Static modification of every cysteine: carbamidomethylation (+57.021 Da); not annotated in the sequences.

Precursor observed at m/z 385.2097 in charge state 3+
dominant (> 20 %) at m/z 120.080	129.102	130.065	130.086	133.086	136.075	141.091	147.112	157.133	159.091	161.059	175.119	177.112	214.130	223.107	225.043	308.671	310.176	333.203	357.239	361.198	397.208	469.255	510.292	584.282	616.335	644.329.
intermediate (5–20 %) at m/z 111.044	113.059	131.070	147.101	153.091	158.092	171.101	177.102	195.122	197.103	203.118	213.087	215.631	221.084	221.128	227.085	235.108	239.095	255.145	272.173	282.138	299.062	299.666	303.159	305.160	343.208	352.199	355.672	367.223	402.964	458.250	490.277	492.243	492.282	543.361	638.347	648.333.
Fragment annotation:
147.112,y1+ +K
310.176,y2+ +Y
397.208,y3+ +S
510.292,y4+ +L
214.130,b2+ +GR
361.198,b3+ +F
458.250,b4+ +P
644.329,b5+ +W
129.102,y1-H2O+
130.086,y1-NH3+
492.282,y4-H2O+
197.103,b2-NH3+
333.203,a3+
616.335,a5+
120.080,imm. F
136.075,imm. Y
159.091,imm. W
Shortlist:
- GRFPWLSYK, 0.99
Modified residues: none; Monoisotopic mass: 1152.6080 Da; Mass error: -0.6 ppm; Intensity explained: 40%; Backbone bonds with an ion: 7 of 8; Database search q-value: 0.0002; Order not shown by the fragments: G1-R2

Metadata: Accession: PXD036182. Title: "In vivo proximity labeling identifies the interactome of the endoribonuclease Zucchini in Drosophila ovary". Organism: Drosophila melanogaster. Conditions of this sample: material: ovary; extract: streptavidin-enriched biotinylated peptides. Proteolysis was carried out with trypsin. Fragment spectra were generated by HCD and measured on Orbitrap Eclipse.